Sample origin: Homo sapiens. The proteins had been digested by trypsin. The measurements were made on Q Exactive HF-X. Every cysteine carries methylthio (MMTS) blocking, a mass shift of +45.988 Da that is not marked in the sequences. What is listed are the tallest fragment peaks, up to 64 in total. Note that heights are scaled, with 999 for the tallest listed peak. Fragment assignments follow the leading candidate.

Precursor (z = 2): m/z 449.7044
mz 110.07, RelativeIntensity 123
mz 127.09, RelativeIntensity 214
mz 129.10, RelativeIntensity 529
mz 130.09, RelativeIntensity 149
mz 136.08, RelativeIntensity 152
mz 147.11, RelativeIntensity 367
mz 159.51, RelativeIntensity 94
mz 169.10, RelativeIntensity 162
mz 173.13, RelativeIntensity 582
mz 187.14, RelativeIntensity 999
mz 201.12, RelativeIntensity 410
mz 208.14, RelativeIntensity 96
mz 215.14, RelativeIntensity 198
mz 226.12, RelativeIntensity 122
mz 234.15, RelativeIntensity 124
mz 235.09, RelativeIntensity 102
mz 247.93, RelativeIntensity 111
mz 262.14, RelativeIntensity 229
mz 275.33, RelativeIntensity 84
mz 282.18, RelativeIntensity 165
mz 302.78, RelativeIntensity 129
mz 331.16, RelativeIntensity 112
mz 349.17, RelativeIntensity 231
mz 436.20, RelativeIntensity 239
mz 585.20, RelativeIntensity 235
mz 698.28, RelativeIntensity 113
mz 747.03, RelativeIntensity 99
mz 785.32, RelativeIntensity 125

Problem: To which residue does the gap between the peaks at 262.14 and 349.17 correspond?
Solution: Spacing 87.03 -> serine (S), residue mass 87.03.

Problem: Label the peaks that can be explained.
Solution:
147.11,y1 +K
262.14,y2 +D
349.17,y3 +S
436.20,y4 +S
585.20,y5 +C
785.32,y7 +SI
201.12,b2 +IS
129.10,y1-18
130.09,y1-17
331.16,y3-18
173.13,a2

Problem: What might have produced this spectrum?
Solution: ISICSSDK - firm, 99%

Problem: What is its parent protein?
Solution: Histone deacetylase 1 (HDAC1, Q13547), residues 405 to 412.

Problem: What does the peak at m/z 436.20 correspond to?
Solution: m/z 436.20 represents y4, namely the last 4 residues (SSDK), charge 1+.

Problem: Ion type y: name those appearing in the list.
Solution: y1, y2, y3, y4, y5 and y7.

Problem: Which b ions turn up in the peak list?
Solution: b2.